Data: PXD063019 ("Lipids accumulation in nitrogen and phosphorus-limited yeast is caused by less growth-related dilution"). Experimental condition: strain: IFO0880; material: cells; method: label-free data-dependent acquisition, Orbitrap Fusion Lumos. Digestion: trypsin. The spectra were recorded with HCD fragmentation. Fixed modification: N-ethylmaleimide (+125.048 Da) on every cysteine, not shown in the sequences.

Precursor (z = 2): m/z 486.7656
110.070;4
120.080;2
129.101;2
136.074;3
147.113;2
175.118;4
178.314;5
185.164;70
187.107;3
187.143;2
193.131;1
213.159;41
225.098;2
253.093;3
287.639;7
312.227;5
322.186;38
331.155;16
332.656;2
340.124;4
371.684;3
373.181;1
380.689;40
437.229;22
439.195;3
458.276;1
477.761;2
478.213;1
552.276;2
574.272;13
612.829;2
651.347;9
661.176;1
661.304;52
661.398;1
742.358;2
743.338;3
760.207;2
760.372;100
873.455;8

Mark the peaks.
m/z 110.070: Imm-H
m/z 120.080: Imm-F
m/z 175.118: y1
m/z 185.164: a2
m/z 187.107: internal VS
m/z 213.159: b2
m/z 225.098: internal SH
m/z 253.093: internal HD
m/z 287.639: y4++
m/z 312.227: b3
m/z 322.186: y2
m/z 331.155: y5++
m/z 340.124: internal SHD
m/z 371.684: y6-H2O++
m/z 380.689: y6++
m/z 437.229: y7++
m/z 439.195: internal VSHD
m/z 477.761: precursor-H2O++
m/z 574.272: y4
m/z 651.347: b6
m/z 661.304: y5
m/z 742.358: y6-H2O
m/z 743.338: y6-NH3
m/z 760.372: y6
m/z 873.455: y7

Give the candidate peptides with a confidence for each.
{"VIVSHDFR": "very strong, 99%"}

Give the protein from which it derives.
RHTO0S02e05600g1_1 (RHTO0S_02e05600g, A0A061AHT5, Rhodotorula toruloides), residues 567 to 574 (shared; other genes: 3).